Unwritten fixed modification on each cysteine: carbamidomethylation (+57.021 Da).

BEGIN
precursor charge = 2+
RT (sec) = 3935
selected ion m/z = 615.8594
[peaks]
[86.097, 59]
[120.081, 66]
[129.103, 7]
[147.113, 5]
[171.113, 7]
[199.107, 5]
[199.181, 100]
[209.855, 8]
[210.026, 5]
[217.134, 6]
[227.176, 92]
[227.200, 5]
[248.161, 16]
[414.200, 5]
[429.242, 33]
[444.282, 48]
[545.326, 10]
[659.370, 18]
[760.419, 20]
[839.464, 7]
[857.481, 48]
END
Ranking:
1) LLFPTNTPVTK | high, 99%
Mods: none | Elemental formula: C58H95N13O16 | Precursor mass error: +1.8 ppm | Backbone bonds with an ion: 8 of 10 | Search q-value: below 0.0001
Ions assigned: 199.181 -> a2, 227.176 -> b2, 120.081 -> Imm-F, 86.097 -> Imm-L/I, 857.481 -> y8, 444.282 -> y4, 429.242 -> y8++, 760.419 -> y7, 659.370 -> y6, 248.161 -> y2, 545.326 -> y5, 171.113 -> int. PT-CO, 839.464 -> y8-H2O, 129.103 -> y1-H2O, 414.200 -> int. PTNT, 199.107 -> int. PT, 147.113 -> y1

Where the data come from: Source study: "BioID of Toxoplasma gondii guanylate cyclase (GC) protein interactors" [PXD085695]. The sample was obtained from Toxoplasma gondii RH. The sample: strain: RH; material: tachyzoites (purified from human foreskin fibroblasts); treatment: biotin 160 µM; time: 18 h; medium: D10 medium on human foreskin fibroblasts; extract: streptavidin pull-down of biotinylated proteins, on-bead trypsin digest. The peptides come from proteins digested with trypsin. For these measurements the instrument was Q Exactive.